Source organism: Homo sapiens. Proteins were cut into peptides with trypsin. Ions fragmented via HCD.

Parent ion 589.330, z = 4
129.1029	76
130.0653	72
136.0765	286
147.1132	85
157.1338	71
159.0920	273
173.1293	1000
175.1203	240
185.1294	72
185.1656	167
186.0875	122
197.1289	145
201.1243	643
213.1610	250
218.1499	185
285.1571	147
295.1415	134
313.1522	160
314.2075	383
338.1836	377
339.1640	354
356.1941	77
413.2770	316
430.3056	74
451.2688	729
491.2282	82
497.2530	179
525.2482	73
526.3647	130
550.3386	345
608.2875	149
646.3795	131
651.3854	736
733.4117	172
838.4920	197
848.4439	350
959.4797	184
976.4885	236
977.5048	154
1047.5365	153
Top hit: SLLVIPNTLAVNAAQDSTDLVAK isolated at M+1
Probability correct: 55%
Runners-up: SLLVIPNTLAVN(deam)AAQDSTDLVAK (20%); SLLVIPN(deam)TLAVNAAQDSTDLVAK (10%)
Protein: T-complex protein 1 subunit alpha (TCP1, P17987)
Location: 444-466
Neutral mass: 2353.291 Da (M+1 peak)
Fragment annotation for the first candidate: y1-H2O (129.10), y1 (147.11), internal LA-CO (157.13), a2 (173.13), internal LA (185.13), internal LV-CO (185.17), internal NA (186.09), b2 (201.12), internal LV (213.16), y2 (218.15), internal AVN (285.16), internal PNT-H2O (295.14), internal PNT (313.15), b3 (314.21), internal AVNA (356.19), b4 (413.28), y4 (430.31), b5 (526.36), y12-NH3 2+ (608.29), y6 (646.38), y7 (733.41), b8 (838.49), y8 (848.44), y9-NH3 (959.48), y9 (976.49), y10 (1047.54)